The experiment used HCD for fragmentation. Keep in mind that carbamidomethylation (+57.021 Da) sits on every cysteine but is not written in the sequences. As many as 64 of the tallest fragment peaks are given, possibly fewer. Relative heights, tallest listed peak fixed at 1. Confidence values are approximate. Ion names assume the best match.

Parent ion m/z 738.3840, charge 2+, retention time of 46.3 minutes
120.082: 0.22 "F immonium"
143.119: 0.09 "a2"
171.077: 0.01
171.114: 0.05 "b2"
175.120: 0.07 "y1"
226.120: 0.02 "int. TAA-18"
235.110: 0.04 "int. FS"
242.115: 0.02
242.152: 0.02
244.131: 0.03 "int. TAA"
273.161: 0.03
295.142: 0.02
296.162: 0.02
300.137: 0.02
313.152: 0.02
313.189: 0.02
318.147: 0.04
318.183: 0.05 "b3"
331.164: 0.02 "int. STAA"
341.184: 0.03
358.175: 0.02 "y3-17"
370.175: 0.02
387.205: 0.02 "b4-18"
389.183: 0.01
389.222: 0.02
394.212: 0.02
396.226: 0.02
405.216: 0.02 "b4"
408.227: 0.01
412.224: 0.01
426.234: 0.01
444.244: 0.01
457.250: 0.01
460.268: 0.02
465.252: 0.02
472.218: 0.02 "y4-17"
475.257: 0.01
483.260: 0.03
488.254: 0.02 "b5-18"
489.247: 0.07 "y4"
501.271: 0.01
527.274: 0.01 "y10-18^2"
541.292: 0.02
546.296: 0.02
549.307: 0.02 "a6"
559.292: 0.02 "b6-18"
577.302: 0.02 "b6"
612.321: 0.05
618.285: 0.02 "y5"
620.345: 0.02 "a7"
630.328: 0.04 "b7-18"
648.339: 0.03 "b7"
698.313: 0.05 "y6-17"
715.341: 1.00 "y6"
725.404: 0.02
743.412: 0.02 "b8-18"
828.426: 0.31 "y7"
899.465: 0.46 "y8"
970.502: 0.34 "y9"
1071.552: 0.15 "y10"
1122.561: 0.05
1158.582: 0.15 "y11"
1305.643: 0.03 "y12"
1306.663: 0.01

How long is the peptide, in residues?
It contains 14 residues.

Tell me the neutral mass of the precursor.
First m/z − 1.00728, then × 2: 1474.753 Da.

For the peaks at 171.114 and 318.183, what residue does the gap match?
The gap equals 147.069 and corresponds to phenylalanine (F), which has a residue mass of 147.068.

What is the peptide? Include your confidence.
GIFSTAALPENAER
Confidence: 99%
Alternatives: none

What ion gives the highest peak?
The ion y6 accounts for m/z 715.341: the last 6 residues (PENAER), charge 1+.